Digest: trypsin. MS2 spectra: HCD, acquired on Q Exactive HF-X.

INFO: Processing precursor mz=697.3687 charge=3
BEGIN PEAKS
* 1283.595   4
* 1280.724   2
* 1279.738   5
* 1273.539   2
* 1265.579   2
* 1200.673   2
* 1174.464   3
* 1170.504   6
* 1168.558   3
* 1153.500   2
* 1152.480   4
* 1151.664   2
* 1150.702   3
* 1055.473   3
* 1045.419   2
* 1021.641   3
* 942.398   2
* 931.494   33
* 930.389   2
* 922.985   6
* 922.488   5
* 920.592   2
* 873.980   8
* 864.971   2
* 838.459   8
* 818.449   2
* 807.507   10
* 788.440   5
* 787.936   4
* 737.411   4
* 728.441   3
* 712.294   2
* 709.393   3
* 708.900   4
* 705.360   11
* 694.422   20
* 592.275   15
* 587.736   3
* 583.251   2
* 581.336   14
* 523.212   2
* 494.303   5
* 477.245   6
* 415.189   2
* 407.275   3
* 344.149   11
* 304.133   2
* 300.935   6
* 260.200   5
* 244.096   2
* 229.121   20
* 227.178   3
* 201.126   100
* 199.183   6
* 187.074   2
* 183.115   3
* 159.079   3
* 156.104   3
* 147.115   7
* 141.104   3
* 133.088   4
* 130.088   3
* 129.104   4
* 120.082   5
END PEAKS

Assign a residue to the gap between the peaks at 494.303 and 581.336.
Gap: 87.033 | Match: serine (S) | Residue mass: 87.032

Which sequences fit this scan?
DIDATTGHEETLILSSFLK
Certainty: 99%

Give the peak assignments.
* 147.115 = y1 +K
* 260.200 = y2 +L
* 407.275 = y3 +F
* 494.303 = y4 +S
* 581.336 = y5 +S
* 694.422 = y6 +L
* 807.507 = y7 +I
* 920.592 = y8 +L
* 1021.641 = y9 +T
* 1279.738 = y11 +EE
* 708.900 = y12++ +H
* 737.411 = y13++ +G
* 787.936 = y14++ +T
* 838.459 = y15++ +T
* 873.980 = y16++ +A
* 931.494 = y17++ +D
* 229.121 = b2 +DI
* 344.149 = b3 +D
* 415.189 = b4 +A
* 1170.504 = b11
* 1283.595 = b12 +L
* 129.104 = y1-H2O
* 130.088 = y1-NH3
* 864.971 = y16-H2O++
* 922.488 = y17-H2O++
* 922.985 = y17-NH3++
* 1265.579 = b12-H2O
* 201.126 = a2
* 159.079 = TG internal
* 187.074 = DA internal
* 199.183 = LI-CO internal
* 227.178 = LI internal
* 120.082 = immonium F
* 788.440 = y14++ isotope

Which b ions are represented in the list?
b2, b3, b4, b11 and b12.

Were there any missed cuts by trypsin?
No.